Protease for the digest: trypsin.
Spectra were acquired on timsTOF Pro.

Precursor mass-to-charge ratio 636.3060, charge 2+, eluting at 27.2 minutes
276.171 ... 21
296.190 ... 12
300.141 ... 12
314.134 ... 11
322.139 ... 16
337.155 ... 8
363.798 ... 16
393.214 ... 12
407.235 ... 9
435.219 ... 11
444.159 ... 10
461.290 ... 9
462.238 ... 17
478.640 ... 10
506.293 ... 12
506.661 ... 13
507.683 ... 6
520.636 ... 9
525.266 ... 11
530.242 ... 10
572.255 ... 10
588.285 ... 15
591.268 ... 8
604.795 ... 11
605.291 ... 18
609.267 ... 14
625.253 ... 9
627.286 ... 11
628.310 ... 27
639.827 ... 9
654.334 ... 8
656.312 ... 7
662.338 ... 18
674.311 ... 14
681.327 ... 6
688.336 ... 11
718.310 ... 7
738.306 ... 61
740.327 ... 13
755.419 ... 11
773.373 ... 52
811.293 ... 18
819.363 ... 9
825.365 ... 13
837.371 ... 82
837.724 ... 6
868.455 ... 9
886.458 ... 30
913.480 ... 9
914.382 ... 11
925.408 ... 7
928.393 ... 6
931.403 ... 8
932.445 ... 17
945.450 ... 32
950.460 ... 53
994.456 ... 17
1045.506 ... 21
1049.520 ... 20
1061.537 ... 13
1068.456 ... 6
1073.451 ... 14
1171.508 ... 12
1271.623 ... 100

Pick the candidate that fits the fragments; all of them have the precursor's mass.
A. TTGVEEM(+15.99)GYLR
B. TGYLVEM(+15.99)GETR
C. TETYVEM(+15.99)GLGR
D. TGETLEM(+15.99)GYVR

B, that is, TGYLVEM(+15.99)GETR. Count of matched b and y ions: 0 for A, 8 for B, 0 for C and 0 for D.

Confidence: probable, 90%
Identified fragments: 276.17 (y_2) | 322.14 (b_3) | 435.22 (b_4) | 462.24 (y_4) | 609.27 (y_5) | 627.29 (precursor-H2O^2+) | 674.31 (y_6-CH4SO) | 738.31 (y_6) | 773.37 (y_7-CH4SO) | 819.36 (y_7-H2O) | 837.37 (y_7) | 886.46 (y_8-CH4SO) | 932.45 (y_8-H2O) | 950.46 (y_8) | 1049.52 (y_9-CH4SO)